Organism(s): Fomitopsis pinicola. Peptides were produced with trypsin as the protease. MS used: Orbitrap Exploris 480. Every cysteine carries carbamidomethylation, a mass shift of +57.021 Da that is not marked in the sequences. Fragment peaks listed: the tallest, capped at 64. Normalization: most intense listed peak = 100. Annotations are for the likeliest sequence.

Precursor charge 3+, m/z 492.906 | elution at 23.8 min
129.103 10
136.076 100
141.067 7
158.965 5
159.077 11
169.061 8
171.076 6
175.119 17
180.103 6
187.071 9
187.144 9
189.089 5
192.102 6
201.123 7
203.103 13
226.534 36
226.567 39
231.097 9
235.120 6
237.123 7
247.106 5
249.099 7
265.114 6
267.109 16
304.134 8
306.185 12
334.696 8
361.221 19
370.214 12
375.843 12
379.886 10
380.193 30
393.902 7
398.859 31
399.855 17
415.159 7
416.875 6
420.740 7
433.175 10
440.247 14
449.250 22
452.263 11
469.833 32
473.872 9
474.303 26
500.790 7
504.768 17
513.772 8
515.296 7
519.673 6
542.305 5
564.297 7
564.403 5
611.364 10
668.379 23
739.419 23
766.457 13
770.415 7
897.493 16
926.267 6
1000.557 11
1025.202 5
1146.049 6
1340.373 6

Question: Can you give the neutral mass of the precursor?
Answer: Result 1475.696 Da; calc: (m/z − 1.00728) × 3.

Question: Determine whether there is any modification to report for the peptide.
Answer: The answer is no.

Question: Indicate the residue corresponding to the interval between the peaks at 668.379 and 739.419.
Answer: Spacing 71.040 -> alanine (A), residue mass 71.037.

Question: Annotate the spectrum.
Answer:
175.119 y1 +R
361.221 y3 +SV
474.303 y4 +I
611.364 y5 +H
306.185 y5^2
668.379 y6 +G
334.696 y6^2
739.419 y7 +A
370.214 y7^2
420.740 y8^2 +T
897.493 y9 +G
449.250 y9^2
513.772 y10^2 +E
564.297 y11^2 +T
187.071 b2 +EG
440.247 y9-18^2
504.768 y10-18^2
169.061 b2-18
433.175 b4-18
159.077 a2
201.123 internal IS
203.103 internal TE-28
231.097 internal TE
136.076 Imm-Y

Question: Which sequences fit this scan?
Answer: EGYTEGTAGHISVR (0.99)

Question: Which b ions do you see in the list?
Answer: b2.

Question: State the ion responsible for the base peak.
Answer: m/z 136.076 is due to Imm-Y, that is, the immonium ion of tyrosine.

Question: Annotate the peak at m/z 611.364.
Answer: You are looking at y5 at m/z 611.364, which corresponds to the last 5 residues (HISVR), charge 1+.

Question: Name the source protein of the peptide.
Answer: Class II aldolase/adducin N-terminal domain-containing protein (FOMPIDRAFT_128521, S8FCY2, Fomitopsis schrenkii), residues 71 to 84.